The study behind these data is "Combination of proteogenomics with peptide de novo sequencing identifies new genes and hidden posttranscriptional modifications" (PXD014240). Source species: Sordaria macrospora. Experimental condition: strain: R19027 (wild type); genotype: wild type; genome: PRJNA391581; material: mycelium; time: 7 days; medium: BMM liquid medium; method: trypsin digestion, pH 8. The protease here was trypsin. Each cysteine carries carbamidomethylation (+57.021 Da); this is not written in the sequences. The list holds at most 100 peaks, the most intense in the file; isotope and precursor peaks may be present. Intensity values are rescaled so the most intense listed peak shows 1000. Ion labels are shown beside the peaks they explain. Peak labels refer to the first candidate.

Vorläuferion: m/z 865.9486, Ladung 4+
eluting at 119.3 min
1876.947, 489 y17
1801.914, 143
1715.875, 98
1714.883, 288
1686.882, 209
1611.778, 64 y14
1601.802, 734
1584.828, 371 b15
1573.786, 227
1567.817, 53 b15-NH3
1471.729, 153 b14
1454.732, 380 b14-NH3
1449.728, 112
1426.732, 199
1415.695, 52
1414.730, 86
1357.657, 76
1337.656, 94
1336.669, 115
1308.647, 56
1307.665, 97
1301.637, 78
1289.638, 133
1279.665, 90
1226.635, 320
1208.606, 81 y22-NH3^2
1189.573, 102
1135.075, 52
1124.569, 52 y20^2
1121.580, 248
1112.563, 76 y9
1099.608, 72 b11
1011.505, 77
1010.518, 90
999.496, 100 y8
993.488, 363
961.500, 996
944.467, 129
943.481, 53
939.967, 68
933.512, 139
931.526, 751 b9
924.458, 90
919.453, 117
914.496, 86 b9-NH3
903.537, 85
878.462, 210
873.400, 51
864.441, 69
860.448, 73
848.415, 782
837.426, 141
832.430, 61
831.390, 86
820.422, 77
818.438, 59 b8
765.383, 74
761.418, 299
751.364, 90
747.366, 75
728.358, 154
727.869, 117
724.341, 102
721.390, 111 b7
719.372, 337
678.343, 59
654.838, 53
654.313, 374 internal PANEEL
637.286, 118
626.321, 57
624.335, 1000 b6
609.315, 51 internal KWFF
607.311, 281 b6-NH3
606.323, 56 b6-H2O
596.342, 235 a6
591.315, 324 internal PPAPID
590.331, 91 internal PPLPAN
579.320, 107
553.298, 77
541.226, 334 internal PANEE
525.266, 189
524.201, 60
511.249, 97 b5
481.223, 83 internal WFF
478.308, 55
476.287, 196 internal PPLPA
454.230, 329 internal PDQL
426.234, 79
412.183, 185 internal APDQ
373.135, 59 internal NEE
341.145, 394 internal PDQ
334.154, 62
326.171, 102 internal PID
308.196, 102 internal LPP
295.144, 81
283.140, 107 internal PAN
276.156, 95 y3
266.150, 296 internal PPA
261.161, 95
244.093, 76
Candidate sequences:
  VAPDQLPPLPANEELPPAPIDSSIDKWFFISG (very likely, 90%)
Formula: C162H242N36O48
Calculated monoisotopic mass: 3459.7602 Da
Precursor mass error: +1.5 ppm
Bonds covered: 13 of 31
Measured neutral mass: 3459.765 Da
Peptide ends: one end was not made by the enzyme
Order not fixed by the main ion series: V1-Q5, P10-A11, P16-A18, P19-S23, D25-F29, I30-G32